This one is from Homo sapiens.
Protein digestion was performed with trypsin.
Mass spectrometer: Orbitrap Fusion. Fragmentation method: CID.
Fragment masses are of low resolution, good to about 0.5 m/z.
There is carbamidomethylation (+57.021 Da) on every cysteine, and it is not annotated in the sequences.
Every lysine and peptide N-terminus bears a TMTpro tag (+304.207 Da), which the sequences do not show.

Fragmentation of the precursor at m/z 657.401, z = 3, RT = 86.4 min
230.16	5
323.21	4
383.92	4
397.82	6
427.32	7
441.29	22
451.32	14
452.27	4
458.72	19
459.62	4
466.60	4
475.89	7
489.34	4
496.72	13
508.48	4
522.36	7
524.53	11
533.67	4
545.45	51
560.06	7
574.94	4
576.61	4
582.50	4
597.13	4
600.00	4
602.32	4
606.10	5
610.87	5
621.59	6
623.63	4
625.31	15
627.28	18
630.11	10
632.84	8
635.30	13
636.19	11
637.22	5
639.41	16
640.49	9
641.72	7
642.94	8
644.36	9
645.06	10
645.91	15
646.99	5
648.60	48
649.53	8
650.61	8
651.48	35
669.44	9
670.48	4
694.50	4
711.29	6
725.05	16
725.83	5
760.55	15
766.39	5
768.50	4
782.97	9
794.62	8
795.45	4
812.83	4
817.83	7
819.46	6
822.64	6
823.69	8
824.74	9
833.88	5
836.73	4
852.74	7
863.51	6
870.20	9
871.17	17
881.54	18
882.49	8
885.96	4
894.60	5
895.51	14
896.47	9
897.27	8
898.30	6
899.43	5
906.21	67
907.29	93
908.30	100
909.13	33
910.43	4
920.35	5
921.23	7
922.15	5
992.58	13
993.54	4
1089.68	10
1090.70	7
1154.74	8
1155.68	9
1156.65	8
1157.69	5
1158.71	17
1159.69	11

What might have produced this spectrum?
GKSPPPEFAK
Probability: 99%

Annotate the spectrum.
b3++ at 441.29 | y1 at 451.32 | y1 M+1 at 452.27 | y6++ at 496.72 | y2 at 522.36 | y7++ at 545.45 | y3 at 669.44 | y3 M+1 at 670.48 | b8++ at 725.05 | b9++ at 760.55 | b2 at 794.62 | b2 M+1 at 795.45 | b3-H2O at 863.51 | b3 at 881.54 | b3 M+1 at 882.49 | y5 at 895.51 | y5 M+1 at 896.47 | y6 at 992.58 | y6 M+1 at 993.54 | y7 at 1089.68 | y7 M+1 at 1090.70 | b6-H2O at 1154.74

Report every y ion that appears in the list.
y1, y2, y3, y5, y6 and y7.